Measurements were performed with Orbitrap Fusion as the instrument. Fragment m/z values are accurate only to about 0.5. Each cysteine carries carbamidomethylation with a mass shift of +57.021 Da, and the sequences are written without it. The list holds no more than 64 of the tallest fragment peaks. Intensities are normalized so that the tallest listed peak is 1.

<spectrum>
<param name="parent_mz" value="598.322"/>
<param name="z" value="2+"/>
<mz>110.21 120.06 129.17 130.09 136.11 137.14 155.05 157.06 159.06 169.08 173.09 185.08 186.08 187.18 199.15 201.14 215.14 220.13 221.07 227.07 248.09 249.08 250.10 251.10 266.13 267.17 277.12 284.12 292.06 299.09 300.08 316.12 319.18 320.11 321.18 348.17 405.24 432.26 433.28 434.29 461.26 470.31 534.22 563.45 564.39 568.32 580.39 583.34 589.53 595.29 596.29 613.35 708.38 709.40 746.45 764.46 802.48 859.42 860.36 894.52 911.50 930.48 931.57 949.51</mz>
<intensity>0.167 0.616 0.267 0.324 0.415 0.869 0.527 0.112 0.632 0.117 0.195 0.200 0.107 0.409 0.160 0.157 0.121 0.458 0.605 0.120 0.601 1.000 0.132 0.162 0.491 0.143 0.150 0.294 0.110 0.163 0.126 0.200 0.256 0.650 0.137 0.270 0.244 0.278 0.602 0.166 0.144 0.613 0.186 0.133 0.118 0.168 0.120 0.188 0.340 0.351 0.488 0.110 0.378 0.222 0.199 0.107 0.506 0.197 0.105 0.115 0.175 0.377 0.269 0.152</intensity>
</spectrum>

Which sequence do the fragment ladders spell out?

A neutral mass of 1194.629 Da follows from the precursor at m/z 598.322 with charge 2+.

Series: y; read from: C-terminus; start: water plus a proton (19.018):
y(n) 155.05: +136.03 = unidentified residues
y(n) 284.12: +129.07 = E
y(n) 470.31: +186.19 = W
y(n) 583.34: +113.03 = L/I
y(n) 746.45: +163.11 = Y
y(n) 859.42: +112.97 = L/I
y(n) 930.48: +71.06 = A
Last y ion to MH+: 265.16 = a gap that fits H + K/Q (order open)

Here is the b series, read from the N-terminus and starting from a proton (1.007):
b2 266.13: +265.12 = a gap that fits H + K/Q (order open)
b(n) 613.35: +347.22 = unidentified residues

Combined: [gap 265.12]ALYLWE[gap 136.03]. These steps give only the mass of each gap. L = Leu or Ile.

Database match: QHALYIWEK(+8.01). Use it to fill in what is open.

265.12: QH, 265.117 by calculation
136.03: K(+8.01), 136.109 by calculation
Total: 1194.628 Da calculated, 1194.629 Da from the precursor.

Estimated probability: 99%
Peak labels: 249.08 is b2-NH3; 137.14 is y1-H2O; 320.11 is b3-NH3; 159.06 is imm. W; 470.31 is y3; 248.09 is b2-H2O; 155.05 is y1; 266.13 is b2; 596.29 is b5-NH3; 136.11 is imm. Y; 708.38 is b6-H2O; 930.48 is y7; 595.29 is b5-H2O; 589.53 is parent-H2O 2+; 284.12 is y2; 432.26 is b4-H2O; 931.57 is y7 13C; 319.18 is b3-H2O; 709.40 is b6-H2O 13C; 746.45 is y5; 859.42 is y6; 583.34 is y4; 534.22 is y8 2+; 894.52 is b7-H2O; 613.35 is b5; 860.36 is y6 13C